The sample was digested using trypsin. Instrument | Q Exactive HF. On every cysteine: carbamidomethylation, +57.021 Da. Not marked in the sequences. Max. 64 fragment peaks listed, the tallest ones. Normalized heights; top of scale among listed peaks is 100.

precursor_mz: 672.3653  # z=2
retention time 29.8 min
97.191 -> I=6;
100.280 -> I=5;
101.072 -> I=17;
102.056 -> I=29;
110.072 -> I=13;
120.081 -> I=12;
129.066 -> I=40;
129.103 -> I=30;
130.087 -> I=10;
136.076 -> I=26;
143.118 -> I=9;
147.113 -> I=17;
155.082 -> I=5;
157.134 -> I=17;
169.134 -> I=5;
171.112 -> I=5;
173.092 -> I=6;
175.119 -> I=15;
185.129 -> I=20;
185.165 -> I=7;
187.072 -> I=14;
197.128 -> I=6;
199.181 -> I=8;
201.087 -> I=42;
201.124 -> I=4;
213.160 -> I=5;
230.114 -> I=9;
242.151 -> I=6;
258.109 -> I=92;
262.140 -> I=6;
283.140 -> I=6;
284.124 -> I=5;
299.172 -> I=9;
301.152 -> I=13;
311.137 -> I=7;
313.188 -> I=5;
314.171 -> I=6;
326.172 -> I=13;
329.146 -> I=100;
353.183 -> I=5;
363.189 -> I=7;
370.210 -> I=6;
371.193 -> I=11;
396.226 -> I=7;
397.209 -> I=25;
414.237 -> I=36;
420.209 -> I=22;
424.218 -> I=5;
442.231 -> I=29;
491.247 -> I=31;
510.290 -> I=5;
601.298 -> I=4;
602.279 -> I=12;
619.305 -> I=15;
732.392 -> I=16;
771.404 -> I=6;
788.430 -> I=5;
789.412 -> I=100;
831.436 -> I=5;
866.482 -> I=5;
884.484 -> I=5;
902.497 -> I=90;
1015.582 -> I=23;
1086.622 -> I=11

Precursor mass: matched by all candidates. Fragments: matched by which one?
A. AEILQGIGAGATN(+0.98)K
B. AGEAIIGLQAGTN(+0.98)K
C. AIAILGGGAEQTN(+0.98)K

Which one? B, AGEAIIGLQAGTN(+0.98)K. b and y ion matches: 9 for A, 15 for B and 5 for C.

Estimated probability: 0.99
What each peak is: 101.072 [a2], 102.056 [imm. E], 129.066 [b2], 129.103 [y1-H2O], 130.087 [y1-NH3], 143.118 [IG-CO internal], 147.113 [y1], 157.134 [AI-CO internal], 171.112 [IG internal], 173.092 [EA-CO internal], 185.129 [AI internal], 187.072 [GE internal], 201.087 [EA internal], 230.114 [a3], 242.151 [LQ internal], 258.109 [b3], 262.140 [y2], 299.172 [GLQ internal], 301.152 [a4], 311.137 [b4-H2O], 313.188 [LQA internal], 314.171 [EAI internal], 329.146 [b4], 363.189 [y3], 370.210 [GLQA internal], 371.193 [GEAI internal], 414.237 [a5], 420.209 [y4], 424.218 [b5-H2O], 442.231 [b5], 491.247 [y5], 601.298 [y6-H2O], 602.279 [y6-NH3], 619.305 [y6], 732.392 [y7], 771.404 [y8-H2O], 789.412 [y8], 884.484 [y9-H2O], 902.497 [y9], 1015.582 [y10], 1086.622 [y11]